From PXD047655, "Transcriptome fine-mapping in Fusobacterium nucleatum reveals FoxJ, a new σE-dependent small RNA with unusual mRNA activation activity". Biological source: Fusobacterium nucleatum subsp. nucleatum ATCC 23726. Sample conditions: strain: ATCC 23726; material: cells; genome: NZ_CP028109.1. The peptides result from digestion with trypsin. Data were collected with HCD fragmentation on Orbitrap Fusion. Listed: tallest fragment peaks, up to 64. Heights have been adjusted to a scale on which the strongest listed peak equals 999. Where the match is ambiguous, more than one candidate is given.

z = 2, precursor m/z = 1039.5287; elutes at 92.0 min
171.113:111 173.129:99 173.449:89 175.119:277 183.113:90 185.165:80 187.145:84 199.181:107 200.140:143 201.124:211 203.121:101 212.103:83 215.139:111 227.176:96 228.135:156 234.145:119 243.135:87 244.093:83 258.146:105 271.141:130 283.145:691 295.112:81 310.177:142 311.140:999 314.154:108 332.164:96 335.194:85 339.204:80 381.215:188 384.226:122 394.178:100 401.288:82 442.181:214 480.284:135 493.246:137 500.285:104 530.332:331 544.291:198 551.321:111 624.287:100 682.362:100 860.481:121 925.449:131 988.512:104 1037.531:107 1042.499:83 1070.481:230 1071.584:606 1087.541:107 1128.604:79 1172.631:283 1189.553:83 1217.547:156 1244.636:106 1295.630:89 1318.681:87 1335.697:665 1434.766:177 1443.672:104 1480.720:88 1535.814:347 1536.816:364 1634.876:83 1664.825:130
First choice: LGVNLTGQEQINEMAVAYK
Est. probability: 90%
Mods: none
Molecular formula: C90H148N24O30S
Monoisotopic mass: 2077.0514 Da
Mass error: -4.1 ppm
Intensity explained: 11%
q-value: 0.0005
From protein: ABC transporter, ATP-binding protein (rbsA, D5RDK3)
Measured neutral mass: 2077.043 Da
Stretches of unproven order: L1-G2, V3-N4, L5-T6, G7-Q8, E9-I11, N12-E13, Y18-K19
Identified fragments: 310.177 (y2), 381.215 (y3), 480.284 (y4), 551.321 (y5), 682.362 (y6), 925.449 (y8), 1295.630 (y11), 1480.720 (y13), 171.113 (b2), 384.226 (b4)
Likely interfering peptide: FYMVTVYTPNSKDELLR, charge 2, m/z 1038.53; its peaks: 175.119 (y1), 311.140 (b2), 401.288 (y3), 442.181 (b3), 530.332 (y4), 860.481 (y7), 1071.584 (y9), 1172.631 (y10), 1335.697 (y11), 1434.766 (y12), 1535.814 (y13), 1634.876 (y14)